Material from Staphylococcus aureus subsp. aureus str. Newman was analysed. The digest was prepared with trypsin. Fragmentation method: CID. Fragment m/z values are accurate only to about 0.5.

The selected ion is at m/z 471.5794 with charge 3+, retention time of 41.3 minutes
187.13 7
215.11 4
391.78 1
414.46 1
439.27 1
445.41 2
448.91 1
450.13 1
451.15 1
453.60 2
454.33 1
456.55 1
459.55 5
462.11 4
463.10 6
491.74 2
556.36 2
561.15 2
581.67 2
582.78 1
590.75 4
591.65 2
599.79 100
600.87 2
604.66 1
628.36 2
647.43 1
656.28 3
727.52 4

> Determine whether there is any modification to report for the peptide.
Yes, the following: a heavy SILAC label on K11 and a heavy SILAC label on K12.

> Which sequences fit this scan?
TLSEAEQDTFK[Label:13C(6)15N(2)]K[Label:13C(6)15N(2)]
Estimated confidence: confident

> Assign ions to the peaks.
187.13: a2+, 215.11: b2+, 491.74: y8++, 556.36: y9++, 590.75: y10-H2O++, 599.79: y10++, 656.28: y11++

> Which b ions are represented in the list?
b2.

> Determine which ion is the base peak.
Peak at m/z 599.79, assigned y10++: the last 10 residues (SEAEQDTFKK), charge 2+.

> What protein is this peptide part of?
ribonucleoside-diphosphate reductase (nrdF, A0A0H3K6R4), residues 41 to 52.